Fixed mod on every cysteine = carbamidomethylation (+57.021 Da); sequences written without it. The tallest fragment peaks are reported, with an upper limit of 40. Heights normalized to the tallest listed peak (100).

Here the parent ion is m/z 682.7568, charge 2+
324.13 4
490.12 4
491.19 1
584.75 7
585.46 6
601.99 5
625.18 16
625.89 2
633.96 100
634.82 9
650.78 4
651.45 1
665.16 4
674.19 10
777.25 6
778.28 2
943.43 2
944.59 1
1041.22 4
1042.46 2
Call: RS(ph)PS(ph)PAAM(ox)SER
Est. probability: 0.85
Could also be: none
Modifications: phosphorylation on S2, phosphorylation on S4 and oxidation on M8; Formula: C47H83N17O24P2S; Monoisotopic mass: 1363.4993 Da; Matched intensity: 65%; Bond coverage: 2 of 10; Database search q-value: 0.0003; From protein: VCP nuclear cofactor family member 1 (Vcf1, A2A6P4); Residues: 61-71; Precursor neutral mass: 1363.499 Da; Stretches of unproven order: R1-S2, P3-S4, P5-R11
Peak labels:
b2 324.13
b4-H3PO4 490.12
b4-H3PO4 M+1 491.19
precursor-H3PO4++ 633.96
y7 777.25
y7 M+1 778.28
y9-H3PO4 943.43
y9-H3PO4 M+1 944.59
y9 1041.22

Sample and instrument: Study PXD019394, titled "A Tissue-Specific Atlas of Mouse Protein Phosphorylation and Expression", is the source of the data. The sample under study is from Mus musculus. Sample details: run type: fraction series; material: testis; extract: phosphopeptides, SCX-IMAC enrichment; fraction: 6. Peptides were produced with trypsin as the protease. MS2 spectra: CID, acquired on LTQ Orbitrap. Fragments were measured at unit resolution, so match them within 0.5 m/z.